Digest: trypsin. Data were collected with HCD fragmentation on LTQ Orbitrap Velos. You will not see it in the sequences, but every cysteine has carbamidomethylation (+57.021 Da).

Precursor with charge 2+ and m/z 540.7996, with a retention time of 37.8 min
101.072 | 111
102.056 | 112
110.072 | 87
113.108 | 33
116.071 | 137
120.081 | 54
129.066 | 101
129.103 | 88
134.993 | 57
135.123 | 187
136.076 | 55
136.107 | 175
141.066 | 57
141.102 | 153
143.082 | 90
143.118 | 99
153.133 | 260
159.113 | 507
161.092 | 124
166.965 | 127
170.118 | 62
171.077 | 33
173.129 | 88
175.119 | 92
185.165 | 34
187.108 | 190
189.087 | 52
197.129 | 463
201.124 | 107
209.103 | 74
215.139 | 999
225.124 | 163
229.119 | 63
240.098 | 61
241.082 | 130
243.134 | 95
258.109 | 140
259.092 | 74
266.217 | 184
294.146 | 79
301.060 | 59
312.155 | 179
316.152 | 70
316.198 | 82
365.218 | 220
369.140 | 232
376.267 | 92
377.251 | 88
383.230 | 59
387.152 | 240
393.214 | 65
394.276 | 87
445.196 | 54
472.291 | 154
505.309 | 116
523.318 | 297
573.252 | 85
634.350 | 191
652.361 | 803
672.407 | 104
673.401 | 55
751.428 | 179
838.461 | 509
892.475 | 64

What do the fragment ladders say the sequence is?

Precursor m/z 540.7996 at 2+ works out to 1079.585 Da neutral mass.

The y-ion series, read from the C-terminus, with a start of 19.018 (water plus a proton):
y1 153.133: +134.115 = K(+6.02)
y2 266.217: +113.084 = L/I
y3 394.276: +128.059 = Q
y4 523.318: +129.042 = E
y5 652.361: +129.043 = E
y6 751.428: +99.067 = V
y7 838.461: +87.033 = S
The last y ion falls 242.13 short of MH+, which corresponds to a gap, perhaps E + L/I, or K + N

From these steps alone: [242.13]SVEEQLK(+6.02). Each L may be isoleucine.

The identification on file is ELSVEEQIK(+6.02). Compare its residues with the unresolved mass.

- EL: calculated 242.127, observed 242.13
The peptide's calculated mass is 1079.581 Da.

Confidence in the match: secure
Ion assignments:
215.139,a2
652.361,y5
838.461,y7
159.113,SV-CO internal
523.318,y4
153.133,y1
387.152,EEQ internal
369.140,EEQ-H2O internal
634.350,y5-H2O
187.108,SV internal
135.123,y1-H2O
266.217,y2
312.155,b3-H2O
751.428,y6
136.107,y1-NH3
225.124,b2-H2O
258.109,EQ internal
241.082,EE-H2O internal
505.309,y4-H2O
102.056,a1
101.072,Imm-Q
201.124,LS internal
243.134,b2
376.267,y3-H2O
173.129,LS-CO internal
377.251,y3-NH3
394.276,y3
259.092,EE internal
316.152,SVE internal
229.119,VE internal
240.098,EQ-H2O internal
445.196,SVEE internal